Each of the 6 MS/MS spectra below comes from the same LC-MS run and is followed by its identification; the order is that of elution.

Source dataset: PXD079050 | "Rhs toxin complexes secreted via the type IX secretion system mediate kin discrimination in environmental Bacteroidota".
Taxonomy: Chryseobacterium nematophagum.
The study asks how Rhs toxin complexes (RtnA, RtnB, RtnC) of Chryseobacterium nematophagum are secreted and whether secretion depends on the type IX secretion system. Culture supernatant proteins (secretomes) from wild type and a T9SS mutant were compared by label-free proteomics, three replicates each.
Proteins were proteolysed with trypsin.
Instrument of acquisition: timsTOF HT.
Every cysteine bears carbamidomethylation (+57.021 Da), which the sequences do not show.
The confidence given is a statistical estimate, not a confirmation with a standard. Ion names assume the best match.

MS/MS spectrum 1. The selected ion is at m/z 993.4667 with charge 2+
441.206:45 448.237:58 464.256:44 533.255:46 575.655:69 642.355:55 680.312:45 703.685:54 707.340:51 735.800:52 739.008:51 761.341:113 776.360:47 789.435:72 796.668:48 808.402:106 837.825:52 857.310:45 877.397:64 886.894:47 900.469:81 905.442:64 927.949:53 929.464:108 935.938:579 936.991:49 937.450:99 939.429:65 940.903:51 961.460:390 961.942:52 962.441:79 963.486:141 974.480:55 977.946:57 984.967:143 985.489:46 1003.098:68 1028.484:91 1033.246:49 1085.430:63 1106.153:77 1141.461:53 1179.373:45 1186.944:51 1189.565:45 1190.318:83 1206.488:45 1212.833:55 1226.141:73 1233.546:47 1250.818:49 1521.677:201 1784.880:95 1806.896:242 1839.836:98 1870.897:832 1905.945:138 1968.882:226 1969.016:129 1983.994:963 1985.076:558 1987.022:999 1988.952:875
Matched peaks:
* 464.256 = y4
* 707.340 = y6
* 808.402 = y7
* 1870.897 = y16
* 935.938 = y16 2+
* 1839.836 = b16
* 1085.430 = y9-NH3
* 1806.896 = y16-CH4SO
* 961.460 = precursor-CH4SO 2+
* 984.967 = precursor-NH3 2+
Ranked matches: {"DPFATVRPM(+15.99)M(+15.99)TQDVMSK": "highly likely"}
Formula: C83H136N22O28S3
Intensity explained: 27%
Bonds covered: 5 of 16
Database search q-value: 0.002

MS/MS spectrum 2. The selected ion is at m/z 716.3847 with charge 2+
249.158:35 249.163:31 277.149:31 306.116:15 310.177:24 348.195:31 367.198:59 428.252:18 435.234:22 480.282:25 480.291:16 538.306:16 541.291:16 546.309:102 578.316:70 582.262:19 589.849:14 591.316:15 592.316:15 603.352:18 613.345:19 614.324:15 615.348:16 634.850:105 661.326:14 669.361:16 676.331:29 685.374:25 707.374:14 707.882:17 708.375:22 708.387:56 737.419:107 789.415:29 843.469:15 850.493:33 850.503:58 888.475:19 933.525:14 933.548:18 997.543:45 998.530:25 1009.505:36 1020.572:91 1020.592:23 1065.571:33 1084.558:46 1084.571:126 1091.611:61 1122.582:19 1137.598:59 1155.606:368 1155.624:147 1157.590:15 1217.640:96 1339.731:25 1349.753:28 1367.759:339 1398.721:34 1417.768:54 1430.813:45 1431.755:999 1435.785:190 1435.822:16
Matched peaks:
* 310.177 = y2
* 367.198 = y3
* 480.282 = y4
* 737.419 = y6
* 850.503 = y7
* 997.543 = y8
* 1084.571 = y9
* 1155.606 = y10
* 578.316 = y10 2+
* 634.850 = y11 2+
* 348.195 = b3
* 582.262 = b5
* 1065.571 = b9
* 1122.582 = b10
* 591.316 = y5-H2O
* 933.548 = y8-CH4SO
* 1020.572 = y9-CH4SO
* 1091.611 = y10-CH4SO
* 1137.598 = y10-H2O
* 546.309 = y10-CH4SO 2+
* 249.158 = a2
* 707.374 = precursor-H2O 2+
* 1431.755 = precursor
* 428.252 = int(KELG)
* 707.882 = precursor-H2O 2+ M+1
Ranked matches: {"YIASM(+15.99)LKELGYK": "almost certain"}
Formula: C66H106N14O19S
Intensity explained: 61%
Bonds covered: 9 of 11
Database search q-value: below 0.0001

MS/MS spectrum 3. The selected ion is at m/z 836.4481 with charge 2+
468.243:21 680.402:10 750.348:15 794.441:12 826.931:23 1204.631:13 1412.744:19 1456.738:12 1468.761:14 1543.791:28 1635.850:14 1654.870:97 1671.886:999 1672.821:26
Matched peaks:
* 468.243 = y4
* 680.402 = y6
* 794.441 = y7
* 1412.744 = y12
* 1543.791 = y13
* 750.348 = b6
* 1204.631 = b10
* 1468.761 = b12
* 1671.886 = precursor
Ranked matches: {"KMDFLDKNIVTYGK": "highly likely"}
Formula: C76H122N18O22S
Intensity explained: 87%
Bonds covered: 7 of 13
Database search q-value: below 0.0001

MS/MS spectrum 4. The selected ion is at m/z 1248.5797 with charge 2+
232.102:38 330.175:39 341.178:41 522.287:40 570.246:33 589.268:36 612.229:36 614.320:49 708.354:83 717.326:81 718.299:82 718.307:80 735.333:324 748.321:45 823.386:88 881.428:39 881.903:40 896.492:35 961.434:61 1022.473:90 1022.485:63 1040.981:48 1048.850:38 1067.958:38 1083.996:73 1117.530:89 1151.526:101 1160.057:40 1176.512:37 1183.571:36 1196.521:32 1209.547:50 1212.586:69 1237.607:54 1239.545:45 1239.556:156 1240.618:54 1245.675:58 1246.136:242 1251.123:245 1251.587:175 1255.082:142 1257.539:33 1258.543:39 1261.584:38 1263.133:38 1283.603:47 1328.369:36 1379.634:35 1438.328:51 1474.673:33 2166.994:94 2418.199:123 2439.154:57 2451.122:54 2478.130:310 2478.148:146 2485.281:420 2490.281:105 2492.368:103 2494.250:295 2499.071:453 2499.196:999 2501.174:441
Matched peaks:
* 522.287 = y4
* 708.354 = y6
* 823.386 = y7
* 1022.485 = y9
* 1151.526 = y10
* 1379.634 = y12
* 881.428 = y16 2+
* 2166.994 = y20
* 1083.996 = y20 2+
* 735.333 = b7
* 961.434 = b9
* 1117.530 = b11
* 1474.673 = b14
* 570.246 = b6-H2O
* 717.326 = b7-H2O
* 718.307 = b7-NH3
* 1239.556 = precursor-H2O 2+
Ranked matches: {"TEVSGNFPEGVEVEAQDGEFDIK": "highly likely"}
Formula: C108H162N26O42
Intensity explained: 20%
Bonds covered: 9 of 22
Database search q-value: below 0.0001

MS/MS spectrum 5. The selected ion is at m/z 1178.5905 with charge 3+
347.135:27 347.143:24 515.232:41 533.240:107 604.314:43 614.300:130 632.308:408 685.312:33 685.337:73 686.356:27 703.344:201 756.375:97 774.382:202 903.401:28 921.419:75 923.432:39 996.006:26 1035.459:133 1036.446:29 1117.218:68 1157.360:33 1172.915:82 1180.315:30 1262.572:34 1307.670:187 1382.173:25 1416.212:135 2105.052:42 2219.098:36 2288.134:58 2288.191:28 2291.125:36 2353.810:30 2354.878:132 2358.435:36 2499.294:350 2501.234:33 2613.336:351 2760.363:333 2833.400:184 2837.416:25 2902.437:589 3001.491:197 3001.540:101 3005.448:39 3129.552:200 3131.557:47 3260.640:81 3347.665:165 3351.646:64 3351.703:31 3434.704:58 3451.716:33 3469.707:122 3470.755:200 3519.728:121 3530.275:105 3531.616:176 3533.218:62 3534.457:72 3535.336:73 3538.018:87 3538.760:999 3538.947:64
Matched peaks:
* 2105.052 = y18
* 2499.294 = y22
* 2613.336 = y23
* 2760.363 = y24
* 1416.212 = y25 2+
* 2902.437 = y26
* 3001.491 = y27
* 3129.552 = y28
* 3260.640 = y29
* 3347.665 = y30
* 533.240 = b5
* 632.308 = b6
* 703.344 = b7
* 774.382 = b8
* 921.419 = b9
* 1035.459 = b10
* 515.232 = b5-H2O
* 614.300 = b6-H2O
* 685.337 = b7-H2O
* 756.375 = b8-H2O
* 903.401 = b9-H2O
* 604.314 = a6
* 1172.915 = precursor-NH3 3+
Ranked matches: {"SVSMQVAAM(+15.99)NPIALDETAVSQETIDKELEIER": "highly likely"}
Formula: C148H249N39O56S2
Intensity explained: 53%
Bonds covered: 10 of 31
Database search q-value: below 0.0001

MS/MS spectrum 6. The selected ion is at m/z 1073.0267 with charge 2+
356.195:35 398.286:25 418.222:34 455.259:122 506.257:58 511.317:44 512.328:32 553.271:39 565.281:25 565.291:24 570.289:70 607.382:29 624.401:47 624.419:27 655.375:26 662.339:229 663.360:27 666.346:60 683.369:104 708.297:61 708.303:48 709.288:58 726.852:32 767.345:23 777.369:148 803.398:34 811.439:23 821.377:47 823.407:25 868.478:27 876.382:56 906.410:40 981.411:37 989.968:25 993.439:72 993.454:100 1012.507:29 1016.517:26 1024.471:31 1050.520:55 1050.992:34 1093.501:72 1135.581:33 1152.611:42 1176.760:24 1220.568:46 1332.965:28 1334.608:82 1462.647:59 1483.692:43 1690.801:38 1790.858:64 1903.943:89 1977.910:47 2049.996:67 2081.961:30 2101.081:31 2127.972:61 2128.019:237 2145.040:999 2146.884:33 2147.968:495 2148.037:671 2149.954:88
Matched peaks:
* 418.222 = y3
* 565.291 = y4
* 662.339 = y5
* 777.369 = y6
* 906.410 = y7
* 993.439 = y8
* 1220.568 = y10
* 1334.608 = y11
* 1462.647 = y12
* 1690.801 = y14
* 356.195 = b3
* 455.259 = b4
* 570.289 = b5
* 683.369 = b6
* 811.439 = b7
* 1152.611 = b10
* 1483.692 = b13
* 553.271 = b5-NH3
* 666.346 = b6-NH3
* 1135.581 = b10-NH3
* 655.375 = a6
* 2145.040 = precursor
Ranked matches: {"NQLVDLQNNLSEDPFGWR": "almost certain"}
Formula: C94H141N27O31
Intensity explained: 43%
Bonds covered: 12 of 17
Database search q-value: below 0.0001